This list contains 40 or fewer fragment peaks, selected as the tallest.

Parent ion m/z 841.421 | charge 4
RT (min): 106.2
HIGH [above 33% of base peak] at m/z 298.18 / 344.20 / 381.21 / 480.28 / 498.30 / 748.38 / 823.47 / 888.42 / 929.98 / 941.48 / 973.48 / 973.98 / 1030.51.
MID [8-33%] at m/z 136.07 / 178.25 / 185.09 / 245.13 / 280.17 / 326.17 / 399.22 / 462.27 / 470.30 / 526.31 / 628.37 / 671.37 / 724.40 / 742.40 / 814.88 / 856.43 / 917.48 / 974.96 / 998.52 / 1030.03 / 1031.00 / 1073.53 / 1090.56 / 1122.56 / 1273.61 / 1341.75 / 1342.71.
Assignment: no reliable match

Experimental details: Sample conditions: organism: Saccharomyces cerevisiae. Digestion protease: trypsin. Fragmentation type: HCD.